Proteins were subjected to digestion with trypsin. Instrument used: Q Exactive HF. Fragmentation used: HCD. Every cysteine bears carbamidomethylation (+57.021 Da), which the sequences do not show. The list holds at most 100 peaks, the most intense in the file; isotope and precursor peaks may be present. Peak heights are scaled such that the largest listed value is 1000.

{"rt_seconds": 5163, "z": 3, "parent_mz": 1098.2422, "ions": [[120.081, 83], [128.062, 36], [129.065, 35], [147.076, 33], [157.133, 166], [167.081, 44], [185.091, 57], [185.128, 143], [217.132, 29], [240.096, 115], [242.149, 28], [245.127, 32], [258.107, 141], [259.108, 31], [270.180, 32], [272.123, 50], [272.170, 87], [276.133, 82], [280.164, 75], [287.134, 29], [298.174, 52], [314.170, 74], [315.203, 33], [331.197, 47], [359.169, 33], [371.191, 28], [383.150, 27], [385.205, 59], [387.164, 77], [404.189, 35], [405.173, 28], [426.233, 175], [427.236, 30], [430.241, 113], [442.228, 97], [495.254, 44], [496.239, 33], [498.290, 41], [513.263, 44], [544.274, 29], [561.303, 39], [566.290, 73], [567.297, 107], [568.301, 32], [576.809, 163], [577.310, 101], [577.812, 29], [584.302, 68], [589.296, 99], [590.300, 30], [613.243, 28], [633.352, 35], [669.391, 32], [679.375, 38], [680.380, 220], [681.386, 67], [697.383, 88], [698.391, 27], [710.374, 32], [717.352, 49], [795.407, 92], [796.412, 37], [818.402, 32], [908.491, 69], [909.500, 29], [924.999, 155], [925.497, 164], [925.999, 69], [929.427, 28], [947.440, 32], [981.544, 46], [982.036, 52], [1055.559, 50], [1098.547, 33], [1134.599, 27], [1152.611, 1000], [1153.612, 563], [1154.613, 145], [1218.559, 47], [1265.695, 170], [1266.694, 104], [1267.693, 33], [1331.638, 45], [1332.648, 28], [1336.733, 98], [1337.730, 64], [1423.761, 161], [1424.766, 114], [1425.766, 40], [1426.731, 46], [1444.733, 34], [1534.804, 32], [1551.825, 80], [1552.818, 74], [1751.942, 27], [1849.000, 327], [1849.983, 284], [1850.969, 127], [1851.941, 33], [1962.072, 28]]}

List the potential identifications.
- AIEQFQTEN[Deamidated]GVLLPSLQSALPFLDLHGTPR (0.95)

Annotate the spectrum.
1152.61	y10
1153.61	y10 13C
1849.00	y17
680.38	y6
426.23	int PSLQ
1265.70	y11
157.13	a2
925.50	y17^2 13C
576.81	y10^2
1423.76	y13
925.00	y17^2
1154.61	y10 13C2
185.13	b2
258.11	int EQ
240.10	int EQ-H2O
1424.77	y13 13C
430.24	y4
567.30	y5
1266.69	y11 13C
577.31	y10^2 13C
589.30	b5
1336.73	y12
442.23	b4
795.41	y7
272.17	y2
120.08	immonium F
276.13	int QF
1551.83	y14
387.16	int EQF-H2O
280.16	int LPS-H2O
1552.82	y14 13C
314.17	b3
908.49	y8
926.00	y17^2 13C2
584.30	int PSLQSA
681.39	y6 13C
1337.73	y12 13C
385.21	int N[Deamidated]GVL
185.09	int PS
298.17	int LPS
1055.56	y9
272.12	int N[Deamidated]GV
717.35	b6
1218.56	b11
981.54	y18^2
1331.64	b12
167.08	int PS-H2O
513.26	int PSLQS
1425.77	y13 13C2
561.30	a5
796.41	y7 13C
633.35	y11^2
404.19	int QFQ
1444.73	b13
1267.69	y11 13C2
1851.94	b17-H2O
818.40	b7
270.18	int GVL
245.13	int PF
568.30	y5 13C
947.44	b8
1534.80	y14-NH3
259.11	int EQ 13C
590.30	b5 13C
427.24	int PSLQ 13C
287.13	int QSA
909.50	y8 13C
217.13	int PF-CO
577.81	y10^2 13C2
405.17	int EQF
929.43	b8-H2O
1962.07	y18
242.15	int LQ
1332.65	b12 13C
371.19	int IEQ
1134.60	y10-H2O
1751.94	y16

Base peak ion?
The annotation at m/z 1152.611 is y10, which stands for the last 10 residues (PFLDLHGTPR), charge 1+.

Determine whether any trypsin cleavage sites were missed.
Count: 0.